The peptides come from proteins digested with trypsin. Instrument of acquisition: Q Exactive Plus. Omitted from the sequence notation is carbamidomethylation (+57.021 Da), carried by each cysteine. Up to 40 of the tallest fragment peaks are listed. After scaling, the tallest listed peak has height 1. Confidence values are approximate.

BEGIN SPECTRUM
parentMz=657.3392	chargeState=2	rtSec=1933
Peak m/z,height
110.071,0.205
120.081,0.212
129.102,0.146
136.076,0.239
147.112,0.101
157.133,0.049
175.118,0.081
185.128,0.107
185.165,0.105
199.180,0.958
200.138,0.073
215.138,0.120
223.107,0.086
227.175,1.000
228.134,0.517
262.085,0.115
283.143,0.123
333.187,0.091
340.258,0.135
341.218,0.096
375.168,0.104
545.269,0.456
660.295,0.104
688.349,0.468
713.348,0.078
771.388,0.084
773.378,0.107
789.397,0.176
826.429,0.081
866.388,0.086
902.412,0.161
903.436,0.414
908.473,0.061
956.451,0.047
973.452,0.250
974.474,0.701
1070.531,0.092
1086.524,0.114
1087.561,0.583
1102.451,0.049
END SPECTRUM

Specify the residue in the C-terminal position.
R, arginine.

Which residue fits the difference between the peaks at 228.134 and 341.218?
Observed 113.084, residue mass 113.084, matched to leucine or isoleucine (L/I).

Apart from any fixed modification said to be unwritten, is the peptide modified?
The answer is no.

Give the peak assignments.
175.118: y(1) | 333.187: y(3) | 545.269: y(5) | 660.295: y(6) | 773.378: y(7) | 902.412: y(8) | 973.452: y(9) | 1086.524: y(10) | 228.134: b(2) | 341.218: b(3) | 200.138: a(2)

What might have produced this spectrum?
LNIAEIDPDTGR (very strong)